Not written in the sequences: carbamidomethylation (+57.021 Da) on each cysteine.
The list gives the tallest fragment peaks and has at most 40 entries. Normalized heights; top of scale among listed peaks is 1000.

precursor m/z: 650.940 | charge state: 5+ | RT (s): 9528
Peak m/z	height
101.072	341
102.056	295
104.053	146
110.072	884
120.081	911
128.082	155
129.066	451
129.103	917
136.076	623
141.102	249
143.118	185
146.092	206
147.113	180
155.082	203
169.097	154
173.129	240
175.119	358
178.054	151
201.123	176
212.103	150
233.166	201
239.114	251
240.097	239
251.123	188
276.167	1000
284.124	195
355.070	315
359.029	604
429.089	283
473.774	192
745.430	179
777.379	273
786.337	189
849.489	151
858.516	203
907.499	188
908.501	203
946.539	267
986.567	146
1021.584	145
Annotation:
175.119: y1 +R
276.167: y2 +T
745.430: y6
858.516: y7 +L
986.567: y8 +Q
239.114: b2-H2O
240.097: b2-NH3
101.072: a1
284.124: int(PAD)
102.056: immonium E
110.072: immonium H
Shortlist:
* QQPADAAARPGVHETLNEIQHQLQLLDTR isolated at M+1 - tentative, 55%
Neutral mass: 3249.664 Da (M+1 peak)

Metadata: The sample was prepared from Homo sapiens. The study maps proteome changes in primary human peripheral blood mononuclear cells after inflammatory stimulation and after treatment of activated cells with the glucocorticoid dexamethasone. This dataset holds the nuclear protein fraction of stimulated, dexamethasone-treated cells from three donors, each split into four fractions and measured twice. Sample conditions: material: peripheral blood mononuclear cells; treatment: inflammatory stimulation plus dexamethasone; extract: nuclear proteins; method: Q Exactive LC-MS/MS. Digestion: trypsin. The peptide ions were fragmented by HCD.